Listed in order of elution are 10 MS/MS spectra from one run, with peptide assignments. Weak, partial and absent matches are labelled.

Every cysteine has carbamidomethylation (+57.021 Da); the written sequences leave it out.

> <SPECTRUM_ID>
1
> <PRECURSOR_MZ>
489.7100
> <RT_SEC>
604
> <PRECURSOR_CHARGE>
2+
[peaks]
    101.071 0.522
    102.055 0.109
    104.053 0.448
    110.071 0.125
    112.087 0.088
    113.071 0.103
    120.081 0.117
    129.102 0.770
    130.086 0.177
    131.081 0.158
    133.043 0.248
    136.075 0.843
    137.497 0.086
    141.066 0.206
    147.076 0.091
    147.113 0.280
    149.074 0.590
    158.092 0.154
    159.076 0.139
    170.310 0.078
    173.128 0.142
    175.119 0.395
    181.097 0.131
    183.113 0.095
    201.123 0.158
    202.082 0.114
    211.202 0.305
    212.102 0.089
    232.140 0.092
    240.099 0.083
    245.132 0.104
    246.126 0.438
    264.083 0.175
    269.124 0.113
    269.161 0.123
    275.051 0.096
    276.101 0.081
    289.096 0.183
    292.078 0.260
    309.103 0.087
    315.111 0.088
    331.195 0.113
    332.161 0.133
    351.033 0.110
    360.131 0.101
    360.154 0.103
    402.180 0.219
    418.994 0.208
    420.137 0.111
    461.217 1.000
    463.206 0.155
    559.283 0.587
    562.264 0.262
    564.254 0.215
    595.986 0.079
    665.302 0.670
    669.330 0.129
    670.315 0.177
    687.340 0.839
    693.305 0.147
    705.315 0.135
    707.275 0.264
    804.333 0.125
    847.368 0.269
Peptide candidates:
#1 MCQAPSER (confidence 0.98)
Elemental formula: C37H63N13O14S2 | Precursor error: -0.4 ppm | Source protein: Dynein heavy chain, cytoplasmic (LOC116299720, A0A6P8I8B9)
Peak identities: immonium Q at 101.071 | immonium E at 102.055 | immonium M at 104.053 | immonium R-NH3 at 112.087 | immonium C(cam) at 133.043 | y1-NH3+ at 158.092 | y1+ at 175.119 | a2+ at 264.083 | b2+ at 292.078 | int(CQA) at 360.131 | b3+ at 420.137 | y5+ at 559.283 | y6-H2O+ at 669.330 | y6-NH3+ at 670.315 | y6+ at 687.340 | y7+ at 847.368
Likely interfering peptide: GGSLTTCQR, charge 2, m/z 490.24; its peaks: b3+ at 202.082 | y3+ at 463.206 | y4+ at 564.254 | y5+ at 665.302

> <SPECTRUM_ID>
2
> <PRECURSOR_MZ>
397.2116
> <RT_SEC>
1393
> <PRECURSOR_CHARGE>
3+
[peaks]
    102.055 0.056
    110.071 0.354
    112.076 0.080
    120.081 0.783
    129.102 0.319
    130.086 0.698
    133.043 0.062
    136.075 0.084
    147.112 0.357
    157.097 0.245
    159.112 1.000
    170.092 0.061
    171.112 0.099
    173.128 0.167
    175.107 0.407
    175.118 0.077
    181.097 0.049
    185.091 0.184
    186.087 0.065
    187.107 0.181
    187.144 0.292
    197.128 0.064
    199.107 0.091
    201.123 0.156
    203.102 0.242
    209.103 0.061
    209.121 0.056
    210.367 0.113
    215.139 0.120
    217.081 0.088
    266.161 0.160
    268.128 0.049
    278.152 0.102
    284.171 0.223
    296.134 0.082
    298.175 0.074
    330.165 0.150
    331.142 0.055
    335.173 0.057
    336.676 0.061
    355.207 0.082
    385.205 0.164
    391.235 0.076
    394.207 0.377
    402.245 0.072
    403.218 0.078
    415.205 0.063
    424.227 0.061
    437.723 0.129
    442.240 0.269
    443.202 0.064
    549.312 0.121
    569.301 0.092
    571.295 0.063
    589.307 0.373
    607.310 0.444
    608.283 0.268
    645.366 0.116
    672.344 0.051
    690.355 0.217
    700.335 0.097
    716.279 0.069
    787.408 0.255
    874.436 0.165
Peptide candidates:
#1 TTLSPTFSAHK (confidence 0.65)
#2 TTISPTFSAHK (confidence 0.30)
Peak identities under the best match: immonium H at 110.071 | immonium F at 120.081 | y1-H2O+ at 129.102 | y1-NH3+ at 130.086 | y1+ at 147.112 | int(PT-CO) at 171.112 | int(LS-CO) at 173.128 | a2+ at 175.107 | int(PT-H2O) at 181.097 | b2-H2O+ at 185.091 | int(TL-CO) at 187.144 | int(TL-H2O) at 197.128 | int(PT) at 199.107 | int(LS) at 201.123 | b2+ at 203.102 | int(AH) at 209.103 | int(TL) at 215.139 | y2-H2O+ at 266.161 | y2+ at 284.171 | int(SAH) at 296.134 | b3-H2O+ at 298.175 | y6-H2O++ at 336.676 | y3+ at 355.207 | b4-H2O+ at 385.205 | y7++ at 394.207 | b4+ at 403.218 | y4-H2O+ at 424.227 | y8++ at 437.723 | y4+ at 442.240 | int(FSAH) at 443.202 | y5-H2O+ at 571.295 | y5+ at 589.307 | y6-H2O+ at 672.344 | y6+ at 690.355 | y7+ at 787.408 | y8+ at 874.436

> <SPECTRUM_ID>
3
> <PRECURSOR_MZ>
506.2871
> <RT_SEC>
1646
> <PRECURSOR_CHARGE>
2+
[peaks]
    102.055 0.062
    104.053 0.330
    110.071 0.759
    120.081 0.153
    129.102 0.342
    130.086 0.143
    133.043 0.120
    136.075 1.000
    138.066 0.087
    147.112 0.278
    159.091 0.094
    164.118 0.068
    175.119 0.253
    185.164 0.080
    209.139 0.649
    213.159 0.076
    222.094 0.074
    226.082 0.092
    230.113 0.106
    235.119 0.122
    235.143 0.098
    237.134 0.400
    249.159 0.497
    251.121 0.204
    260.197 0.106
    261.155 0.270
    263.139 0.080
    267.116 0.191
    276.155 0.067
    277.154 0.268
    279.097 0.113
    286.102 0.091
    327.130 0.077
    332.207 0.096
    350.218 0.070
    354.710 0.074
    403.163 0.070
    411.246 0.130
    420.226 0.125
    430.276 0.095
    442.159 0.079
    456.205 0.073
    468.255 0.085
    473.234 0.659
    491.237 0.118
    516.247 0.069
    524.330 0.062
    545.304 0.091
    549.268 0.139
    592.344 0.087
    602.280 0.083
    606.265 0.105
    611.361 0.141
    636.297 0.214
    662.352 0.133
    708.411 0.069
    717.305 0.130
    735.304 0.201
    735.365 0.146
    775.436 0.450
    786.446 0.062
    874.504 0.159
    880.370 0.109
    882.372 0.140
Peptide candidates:
#1 HVIIECLK (confidence 0.99)
Elemental formula: C45H78N12O12S | Precursor error: +1.3 ppm | Source protein: Proteasome subunit beta (LOC116306406, A0A6P8J431)
Peak identities: immonium E at 102.055 | immonium H at 110.071 | y1-H2O+ at 129.102 | y1-NH3+ at 130.086 | immonium C(cam) at 133.043 | y1+ at 147.112 | a2+ at 209.139 | b2+ at 237.134 | y2+ at 260.197 | b3-H2O+ at 332.207 | b3+ at 350.218 | int(IEC) at 403.163 | y3+ at 420.226 | int(IIEC) at 516.247 | y4+ at 549.268 | b5+ at 592.344 | y5+ at 662.352 | y6+ at 775.436 | y7+ at 874.504
Likely interfering peptide: MFEDGQMR, charge 2, m/z 507.21; its peaks: y1+ at 175.119 | y4+ at 491.237 | y5+ at 606.265 | y6+ at 735.304 | y7+ at 882.372

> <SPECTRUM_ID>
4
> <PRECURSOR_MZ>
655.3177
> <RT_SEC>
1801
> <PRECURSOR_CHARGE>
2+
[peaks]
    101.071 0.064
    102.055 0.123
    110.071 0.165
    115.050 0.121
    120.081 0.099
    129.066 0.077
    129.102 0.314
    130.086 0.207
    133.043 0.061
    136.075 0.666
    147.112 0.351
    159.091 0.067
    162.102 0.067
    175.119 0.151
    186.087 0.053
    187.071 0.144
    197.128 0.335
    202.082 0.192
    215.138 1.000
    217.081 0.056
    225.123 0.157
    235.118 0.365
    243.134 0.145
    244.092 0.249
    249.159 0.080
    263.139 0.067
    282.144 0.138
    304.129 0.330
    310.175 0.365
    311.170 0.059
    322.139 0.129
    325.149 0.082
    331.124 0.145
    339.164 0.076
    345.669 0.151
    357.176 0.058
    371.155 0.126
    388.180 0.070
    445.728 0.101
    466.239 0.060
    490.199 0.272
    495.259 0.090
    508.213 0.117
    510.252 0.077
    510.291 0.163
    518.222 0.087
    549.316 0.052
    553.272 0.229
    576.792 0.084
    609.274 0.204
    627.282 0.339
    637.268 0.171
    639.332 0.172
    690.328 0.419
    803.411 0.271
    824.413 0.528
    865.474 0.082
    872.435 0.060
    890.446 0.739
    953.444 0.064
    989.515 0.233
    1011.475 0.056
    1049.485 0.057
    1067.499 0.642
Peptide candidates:
#1 EIGGEGQESLYK (confidence 0.99)
Elemental formula: C56H88N14O22 | Precursor error: +0.8 ppm | Source protein: Rab GTPase-activating protein 1-like isoform X1 (LOC116296915, A0A6P8I863)
Peak identities: immonium Q at 101.071 | a1+ at 102.055 | y1-H2O+ at 129.102 | y1-NH3+ at 130.086 | immonium Y at 136.075 | y1+ at 147.112 | a2+ at 215.138 | b2-H2O+ at 225.123 | b2+ at 243.134 | int(GGE) at 244.092 | b3-H2O+ at 282.144 | y2+ at 310.175 | b4-H2O+ at 339.164 | b4+ at 357.176 | y4+ at 510.291 | y5+ at 639.332 | y7+ at 824.413 | y10-H2O+ at 1049.485 | y10+ at 1067.499
Likely interfering peptide: GTYVSIHSSGFR, charge 2, m/z 655.83; its peaks: y1+ at 175.119 | b3+ at 322.139 | y4+ at 466.239 | y5+ at 553.272 | y6+ at 690.328 | y7+ at 803.411 | y8+ at 890.446 | y9+ at 989.515

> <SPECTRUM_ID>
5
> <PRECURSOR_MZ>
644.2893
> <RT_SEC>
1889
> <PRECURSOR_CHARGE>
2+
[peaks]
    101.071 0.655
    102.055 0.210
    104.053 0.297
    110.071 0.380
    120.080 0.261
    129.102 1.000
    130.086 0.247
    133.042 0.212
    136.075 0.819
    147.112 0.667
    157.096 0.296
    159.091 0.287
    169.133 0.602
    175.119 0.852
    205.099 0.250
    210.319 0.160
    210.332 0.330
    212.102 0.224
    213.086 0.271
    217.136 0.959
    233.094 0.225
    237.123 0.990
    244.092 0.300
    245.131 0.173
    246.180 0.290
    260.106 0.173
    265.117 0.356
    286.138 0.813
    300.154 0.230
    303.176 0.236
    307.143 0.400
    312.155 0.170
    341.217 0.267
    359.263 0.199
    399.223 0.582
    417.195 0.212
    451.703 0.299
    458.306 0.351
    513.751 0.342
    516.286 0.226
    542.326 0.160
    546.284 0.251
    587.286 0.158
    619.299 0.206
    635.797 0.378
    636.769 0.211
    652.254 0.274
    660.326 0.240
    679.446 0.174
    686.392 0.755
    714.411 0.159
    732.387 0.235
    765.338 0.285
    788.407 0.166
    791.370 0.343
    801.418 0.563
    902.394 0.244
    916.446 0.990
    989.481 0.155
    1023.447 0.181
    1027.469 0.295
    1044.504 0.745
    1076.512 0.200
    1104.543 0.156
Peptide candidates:
#1 TYTMMGVQNDK (confidence 0.90)
Elemental formula: C53H86N14O19S2 | Precursor error: +0.4 ppm | Source protein: Kinesin-like protein KIF13B isoform X1 (LOC116295353, A0A6P8HUN4)
Peak identities: immonium Q at 101.071 | immonium M at 104.053 | y1-H2O+ at 129.102 | y1-NH3+ at 130.086 | immonium Y at 136.075 | y1+ at 147.112 | a2+ at 237.123 | b2+ at 265.117 | y6+ at 660.326 | y7+ at 791.370 | y9+ at 1023.447

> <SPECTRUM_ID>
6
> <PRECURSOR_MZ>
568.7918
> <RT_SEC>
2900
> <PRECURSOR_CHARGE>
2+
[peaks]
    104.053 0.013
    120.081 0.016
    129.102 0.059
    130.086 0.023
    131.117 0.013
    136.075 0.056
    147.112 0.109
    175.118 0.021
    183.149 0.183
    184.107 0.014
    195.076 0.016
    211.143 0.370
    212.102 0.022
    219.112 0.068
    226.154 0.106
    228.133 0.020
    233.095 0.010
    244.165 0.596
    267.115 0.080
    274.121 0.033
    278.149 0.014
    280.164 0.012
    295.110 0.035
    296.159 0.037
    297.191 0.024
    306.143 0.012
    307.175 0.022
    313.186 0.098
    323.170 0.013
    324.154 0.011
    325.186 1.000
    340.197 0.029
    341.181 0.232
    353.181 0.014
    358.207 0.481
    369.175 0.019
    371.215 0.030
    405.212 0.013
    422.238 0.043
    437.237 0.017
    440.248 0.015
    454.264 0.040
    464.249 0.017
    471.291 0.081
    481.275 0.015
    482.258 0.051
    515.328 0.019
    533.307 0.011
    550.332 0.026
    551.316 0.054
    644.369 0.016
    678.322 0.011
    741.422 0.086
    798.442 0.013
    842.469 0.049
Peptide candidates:
#1 YMTPENLIR (confidence 0.90)
Elemental formula: C50H81N13O15S | Precursor error: -0.5 ppm
Peak identities: immonium M at 104.053 | immonium Y at 136.075 | y1+ at 175.118 | a2+ at 267.115 | b2+ at 295.110 | y6++ at 371.215 | y4+ at 515.328 | y5+ at 644.369 | y6+ at 741.422 | y7+ at 842.469

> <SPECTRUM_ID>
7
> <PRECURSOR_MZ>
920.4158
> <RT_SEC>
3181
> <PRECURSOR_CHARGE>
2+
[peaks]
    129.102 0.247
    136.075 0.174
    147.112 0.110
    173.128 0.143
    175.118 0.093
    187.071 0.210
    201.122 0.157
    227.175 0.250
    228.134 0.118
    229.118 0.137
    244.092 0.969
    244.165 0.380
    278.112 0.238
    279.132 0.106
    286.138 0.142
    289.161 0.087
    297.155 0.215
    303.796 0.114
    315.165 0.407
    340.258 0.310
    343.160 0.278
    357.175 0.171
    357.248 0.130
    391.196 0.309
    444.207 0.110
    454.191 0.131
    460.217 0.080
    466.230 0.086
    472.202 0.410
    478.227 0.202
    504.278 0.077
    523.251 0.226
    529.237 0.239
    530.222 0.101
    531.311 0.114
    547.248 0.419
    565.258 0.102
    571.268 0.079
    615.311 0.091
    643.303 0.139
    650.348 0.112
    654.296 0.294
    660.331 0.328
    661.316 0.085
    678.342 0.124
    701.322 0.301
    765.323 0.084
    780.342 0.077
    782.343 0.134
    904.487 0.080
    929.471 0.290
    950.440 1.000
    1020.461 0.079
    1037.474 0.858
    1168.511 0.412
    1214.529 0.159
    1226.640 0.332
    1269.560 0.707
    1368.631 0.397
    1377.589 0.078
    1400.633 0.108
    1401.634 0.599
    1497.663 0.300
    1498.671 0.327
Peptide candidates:
#1 DAGVEVTMSPAQMGSTMK (confidence 0.99)
Elemental formula: C74H126N20O28S3 | Precursor error: -2.3 ppm | Source protein: Succinate--CoA ligase [ADP/GDP-forming] subunit alpha, mitochondrial (LOC116307395, A0A6P8J9G9)
Peak identities: y1-H2O+ at 129.102 | y1+ at 147.112 | int(VT-CO) at 173.128 | b2+ at 187.071 | int(VT) at 201.122 | int(AGV) at 228.134 | int(VE) at 229.118 | b3+ at 244.092 | int(GVE) at 286.138 | int(PAQ) at 297.155 | a4+ at 315.165 | b4+ at 343.160 | int(AGVE) at 357.175 | a5+ at 444.207 | b5-H2O+ at 454.191 | y4+ at 466.230 | b5+ at 472.202 | y5+ at 523.251 | b6+ at 571.268 | y6+ at 654.296 | y7-NH3+ at 765.323 | y7+ at 782.343 | y9+ at 950.440 | y10+ at 1037.474 | y11+ at 1168.511 | y12+ at 1269.560 | y13+ at 1368.631 | y14+ at 1497.663 | y14+ iso1 at 1498.671

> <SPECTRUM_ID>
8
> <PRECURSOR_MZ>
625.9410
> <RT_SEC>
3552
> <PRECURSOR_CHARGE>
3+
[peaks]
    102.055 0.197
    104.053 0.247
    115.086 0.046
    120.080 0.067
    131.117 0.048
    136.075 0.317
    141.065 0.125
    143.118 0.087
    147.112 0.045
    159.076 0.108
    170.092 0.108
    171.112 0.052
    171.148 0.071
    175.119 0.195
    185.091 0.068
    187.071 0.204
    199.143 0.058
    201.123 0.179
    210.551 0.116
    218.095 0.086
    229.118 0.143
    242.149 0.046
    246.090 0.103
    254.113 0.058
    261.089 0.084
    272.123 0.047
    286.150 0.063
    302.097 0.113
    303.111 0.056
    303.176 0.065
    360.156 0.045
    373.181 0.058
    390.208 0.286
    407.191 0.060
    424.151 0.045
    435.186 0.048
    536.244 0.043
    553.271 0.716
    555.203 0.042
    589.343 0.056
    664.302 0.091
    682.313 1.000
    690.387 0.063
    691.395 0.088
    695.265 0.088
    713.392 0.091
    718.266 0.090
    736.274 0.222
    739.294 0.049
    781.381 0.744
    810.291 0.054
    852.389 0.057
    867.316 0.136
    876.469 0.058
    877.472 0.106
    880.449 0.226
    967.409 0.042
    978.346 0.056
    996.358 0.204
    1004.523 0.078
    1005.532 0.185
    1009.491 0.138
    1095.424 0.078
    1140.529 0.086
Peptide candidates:
#1 ADDPSSYMEVVEYSQR (confidence 0.99)
Elemental formula: C79H118N20O31S | Precursor error: +1.0 ppm | Source protein: Clathrin heavy chain (LOC116303332, A0A6P8IR16)
Peak identities: immonium E at 102.055 | immonium M at 104.053 | immonium Y at 136.075 | a2+ at 159.076 | int(VV-CO) at 171.148 | y1+ at 175.119 | int(PS) at 185.091 | b2+ at 187.071 | int(VV) at 199.143 | int(EV-CO) at 201.123 | int(EV) at 229.118 | int(PSS-H2O) at 254.113 | int(ME) at 261.089 | int(PSS) at 272.123 | y2-NH3+ at 286.150 | b3+ at 302.097 | y2+ at 303.176 | int(MEV) at 360.156 | y3-NH3+ at 373.181 | y3+ at 390.208 | int(YME) at 424.151 | int(PSSY) at 435.186 | y4-NH3+ at 536.244 | y4+ at 553.271 | b6-H2O+ at 555.203 | y5-H2O+ at 664.302 | y5+ at 682.313 | int(PSSYME) at 695.265 | b7-H2O+ at 718.266 | b7+ at 736.274 | y6+ at 781.381 | b8+ at 867.316 | y7+ at 880.449 | b9-H2O+ at 978.346 | b9+ at 996.358 | y8+ at 1009.491 | b10+ at 1095.424 | y9+ at 1140.529

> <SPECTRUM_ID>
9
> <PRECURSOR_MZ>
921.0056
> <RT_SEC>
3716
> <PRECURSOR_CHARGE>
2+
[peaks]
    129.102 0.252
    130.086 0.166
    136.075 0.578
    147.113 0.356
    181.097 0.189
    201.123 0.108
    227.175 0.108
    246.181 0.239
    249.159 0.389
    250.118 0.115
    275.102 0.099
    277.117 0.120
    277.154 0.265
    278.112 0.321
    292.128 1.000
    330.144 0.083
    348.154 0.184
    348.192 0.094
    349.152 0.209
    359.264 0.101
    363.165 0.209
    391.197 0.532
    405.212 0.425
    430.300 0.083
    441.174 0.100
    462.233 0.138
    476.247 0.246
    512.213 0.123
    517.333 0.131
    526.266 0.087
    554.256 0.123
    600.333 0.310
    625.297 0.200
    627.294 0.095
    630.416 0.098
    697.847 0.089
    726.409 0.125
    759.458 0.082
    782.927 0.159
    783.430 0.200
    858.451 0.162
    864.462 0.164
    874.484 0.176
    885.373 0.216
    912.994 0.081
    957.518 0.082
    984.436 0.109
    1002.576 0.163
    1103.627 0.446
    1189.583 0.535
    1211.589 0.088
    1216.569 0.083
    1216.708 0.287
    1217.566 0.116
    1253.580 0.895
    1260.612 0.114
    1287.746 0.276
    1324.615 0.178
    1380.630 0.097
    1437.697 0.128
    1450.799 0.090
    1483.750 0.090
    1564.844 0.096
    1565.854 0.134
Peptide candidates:
#1 IYNYALTKDEISALVK (confidence 0.99)
Elemental formula: C85H137N19O26 | Precursor error: -0.9 ppm | Source protein: Uncharacterized protein LOC116289442 (LOC116289442, A0A6P8H761)
Peak identities: y1-H2O+ at 129.102 | y1-NH3+ at 130.086 | immonium Y at 136.075 | y1+ at 147.113 | int(IS) at 201.123 | y2+ at 246.181 | a2+ at 249.159 | int(YN-CO) at 250.118 | b2+ at 277.154 | int(YN) at 278.112 | int(YAL) at 348.192 | int(NYA) at 349.152 | y3+ at 359.264 | b3+ at 391.197 | y4+ at 430.300 | int(YNY) at 441.174 | int(NYAL) at 462.233 | int(YNYA) at 512.213 | y5+ at 517.333 | a4+ at 526.266 | b4+ at 554.256 | b5+ at 625.297 | y6+ at 630.416 | b12-NH3++ at 697.847 | y7+ at 759.458 | y14++ at 782.927 | y14++ iso1 at 783.430 | y15++ at 864.462 | y8+ at 874.484 | y9+ at 1002.576 | y10+ at 1103.627 | b10+ at 1211.589 | y11+ at 1216.708 | y12+ at 1287.746 | y13+ at 1450.799 | y14+ at 1564.844 | y14+ iso1 at 1565.854
Likely interfering peptide: YQILAPTAVSGQFM[Oxidation]DGK, charge 2, m/z 921.46; its peaks: b2+ at 292.128 | b3+ at 405.212 | y8+ at 885.373 | y9+ at 984.436 | y12+ at 1253.580 | y13+ at 1324.615 | y14+ at 1437.697

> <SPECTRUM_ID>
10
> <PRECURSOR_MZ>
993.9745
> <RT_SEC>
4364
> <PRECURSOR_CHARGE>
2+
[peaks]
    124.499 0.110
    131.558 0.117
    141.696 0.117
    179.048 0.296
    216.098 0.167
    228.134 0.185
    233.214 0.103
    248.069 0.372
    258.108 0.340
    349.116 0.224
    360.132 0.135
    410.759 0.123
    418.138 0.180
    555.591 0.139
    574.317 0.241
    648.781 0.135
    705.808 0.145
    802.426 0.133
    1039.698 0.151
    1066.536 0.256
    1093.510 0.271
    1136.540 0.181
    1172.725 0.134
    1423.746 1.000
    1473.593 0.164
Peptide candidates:
#1 SCTSQPLFTYLDNEIAK (confidence 0.90)
Elemental formula: C87H135N21O30S | Precursor error: -3.0 ppm | Source protein: Gamma-soluble NSF attachment protein (LOC116298758, A0A6P8IBZ8)
Peak identities: int(SQ) at 216.098 | b2+ at 248.069 | b3+ at 349.116 | b4-H2O+ at 418.138 | y5+ at 574.317 | y7+ at 802.426 | y9+ at 1066.536 | y12+ at 1423.746

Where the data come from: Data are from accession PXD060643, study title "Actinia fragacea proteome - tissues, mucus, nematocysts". Species sampled: Actinia fragacea. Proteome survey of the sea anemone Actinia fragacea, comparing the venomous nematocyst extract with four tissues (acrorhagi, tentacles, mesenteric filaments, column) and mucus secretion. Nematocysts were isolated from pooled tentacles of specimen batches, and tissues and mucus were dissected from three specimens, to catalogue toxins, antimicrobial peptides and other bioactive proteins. Conditions of this sample: material: nematocysts; extract: SDT buffer protein extract, trypsin digest. The proteins had been digested by trypsin. Acquisition instrument: Q Exactive HF.